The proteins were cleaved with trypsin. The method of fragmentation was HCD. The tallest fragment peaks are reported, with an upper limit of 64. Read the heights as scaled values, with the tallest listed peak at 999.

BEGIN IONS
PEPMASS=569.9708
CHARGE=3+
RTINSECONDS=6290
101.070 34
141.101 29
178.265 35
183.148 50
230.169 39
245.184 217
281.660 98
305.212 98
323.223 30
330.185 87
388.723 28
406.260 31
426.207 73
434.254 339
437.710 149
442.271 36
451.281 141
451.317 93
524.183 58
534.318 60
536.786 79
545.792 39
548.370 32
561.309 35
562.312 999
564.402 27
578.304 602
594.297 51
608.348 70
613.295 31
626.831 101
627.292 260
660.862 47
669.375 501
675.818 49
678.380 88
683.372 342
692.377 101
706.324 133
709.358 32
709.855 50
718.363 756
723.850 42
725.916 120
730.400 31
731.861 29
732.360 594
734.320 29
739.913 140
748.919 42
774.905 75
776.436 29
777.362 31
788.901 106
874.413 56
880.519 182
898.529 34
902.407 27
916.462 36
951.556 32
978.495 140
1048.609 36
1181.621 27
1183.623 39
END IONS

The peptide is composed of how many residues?
Residue count: 12.

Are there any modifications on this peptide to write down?
Yes, the peptide is modified: a TMTpro tag on the N-terminus and phosphorylation on T8.

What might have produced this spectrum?
* [TMTpro]-EQPAGERT[Phospho]PLLL [99%]

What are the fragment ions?
Q immonium (101.07); y(2)+ (245.18); cleaved tag (305.21); a(1)+ (406.26); b(1)+ (434.25); int GERT[Phospho] (524.18); a(2)+ (534.32); b(7)++ (536.79); b(2)+ (562.31); b(8)-H3PO4++ (578.30); b(9)-H3PO4++ (626.83); b(8)++ (627.29); b(9)++ (675.82); b(10)-H3PO4++ (683.37); b(10)-NH3++ (723.85); b(4)+ (730.40); b(10)++ (732.36); b(11)-H3PO4++ (739.91); b(11)++ (788.90); y(8)-H3PO4+ (880.52); b(6)+ (916.46); y(9)-H3PO4+ (951.56); y(8)+ (978.50); y(10)-H3PO4+ (1048.61)

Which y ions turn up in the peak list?
y2 and y8.

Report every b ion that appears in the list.
b1, b2, b4, b6, b7, b8, b9, b10 and b11.

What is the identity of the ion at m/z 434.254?
m/z 434.254 is labelled b(1)+, which refers to the first residue (E), charge 1+.

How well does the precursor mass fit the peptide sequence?
With a calculated m/z of 569.9716, the error comes to -1.4 ppm.